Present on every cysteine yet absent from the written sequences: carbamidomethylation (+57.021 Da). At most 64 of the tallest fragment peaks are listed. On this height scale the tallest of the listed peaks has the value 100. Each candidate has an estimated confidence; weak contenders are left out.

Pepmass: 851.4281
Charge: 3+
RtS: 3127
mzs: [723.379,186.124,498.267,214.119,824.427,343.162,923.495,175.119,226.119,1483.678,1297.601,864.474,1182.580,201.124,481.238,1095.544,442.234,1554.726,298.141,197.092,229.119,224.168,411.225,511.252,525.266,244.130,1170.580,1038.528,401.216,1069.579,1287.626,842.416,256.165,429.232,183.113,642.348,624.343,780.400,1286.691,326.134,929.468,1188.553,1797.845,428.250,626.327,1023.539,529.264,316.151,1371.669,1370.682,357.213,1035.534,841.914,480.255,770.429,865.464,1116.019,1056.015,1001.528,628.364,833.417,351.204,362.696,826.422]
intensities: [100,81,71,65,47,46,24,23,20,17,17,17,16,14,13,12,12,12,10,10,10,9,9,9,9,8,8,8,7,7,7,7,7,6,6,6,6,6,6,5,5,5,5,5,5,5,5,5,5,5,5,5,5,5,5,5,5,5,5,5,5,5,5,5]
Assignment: NVEVSIIDKAWDSGDVTPQPPER
Chance of being right: 99%
Modifications: none | Formula: C111H174N30O39 | Precursor error: +2.8 ppm | Share of listed intensity explained: 84% | Bonds covered: 20 of 22 | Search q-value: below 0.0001 | Precursor neutral mass: 2551.262 Da | Stretches of unproven order: N1-V2, P21-E22
Fragment annotation: 175.119 -> y1, 183.113 -> int(SI-H2O), 186.124 -> a2, 197.092 -> b2-NH3, 201.124 -> int(SI), 214.119 -> b2, 226.119 -> int(PQ), 229.119 -> int(VE), 244.130 -> int(DK), 298.141 -> int(EVS-H2O), 316.151 -> int(EVS), 326.134 -> b3-NH3, 343.162 -> b3, 357.213 -> int(IDK), 401.216 -> y3, 428.250 -> int(IDKA), 429.232 -> int(EVSI), 442.234 -> b4, 480.255 -> y4-H2O, 481.238 -> y4-NH3, 498.267 -> y4, 511.252 -> b5-H2O, 529.264 -> b5, 624.343 -> b6-H2O, 626.327 -> y5, 642.348 -> b6, 723.379 -> y6, 824.427 -> y7, 841.914 -> y15²⁺, 842.416 -> y15²⁺+i, 923.495 -> y8, 1038.528 -> y9, 1056.015 -> y19²⁺, 1069.579 -> b10, 1095.544 -> y10, 1182.580 -> y11, 1297.601 -> y12, 1370.682 -> b12, 1483.678 -> y13, 1554.726 -> y14, 1797.845 -> y16

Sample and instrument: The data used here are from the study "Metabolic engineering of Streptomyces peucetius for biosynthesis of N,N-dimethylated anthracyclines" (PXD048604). The sample material stems from Streptomyces peucetius subsp. caesius. Protease: trypsin. Fragmentation: HCD; instrument: Q Exactive HF.